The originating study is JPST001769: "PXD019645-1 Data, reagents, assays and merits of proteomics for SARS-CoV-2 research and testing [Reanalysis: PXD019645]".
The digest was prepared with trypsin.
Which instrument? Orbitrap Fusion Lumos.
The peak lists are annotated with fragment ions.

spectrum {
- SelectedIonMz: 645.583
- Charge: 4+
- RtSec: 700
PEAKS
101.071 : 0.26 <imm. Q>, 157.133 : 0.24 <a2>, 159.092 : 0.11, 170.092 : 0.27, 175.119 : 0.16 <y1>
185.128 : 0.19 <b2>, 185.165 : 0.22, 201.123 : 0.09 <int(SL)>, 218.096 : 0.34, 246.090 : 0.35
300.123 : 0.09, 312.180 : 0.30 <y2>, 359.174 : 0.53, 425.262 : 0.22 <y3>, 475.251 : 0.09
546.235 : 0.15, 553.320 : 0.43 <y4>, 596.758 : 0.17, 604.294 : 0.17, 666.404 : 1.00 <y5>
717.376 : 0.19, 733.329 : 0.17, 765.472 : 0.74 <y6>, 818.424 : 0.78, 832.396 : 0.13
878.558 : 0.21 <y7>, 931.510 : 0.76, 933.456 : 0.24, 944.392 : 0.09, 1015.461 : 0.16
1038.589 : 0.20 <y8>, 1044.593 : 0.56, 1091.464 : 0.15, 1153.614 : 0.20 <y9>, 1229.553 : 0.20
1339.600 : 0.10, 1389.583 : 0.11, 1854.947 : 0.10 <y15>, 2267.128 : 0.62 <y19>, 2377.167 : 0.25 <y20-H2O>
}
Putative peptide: LAQPDSLSKEEEVDC[Carbamidomethyl]LVLQLHR (secure, 99%)
PTMs: carbamidomethylation on C15 | Calculated mass: 2578.3061 Da | Matched intensity: 46% | Observed mass: 2578.303 Da | Order not fixed by the main ion series: L1-A2, P4-L7, S8-V13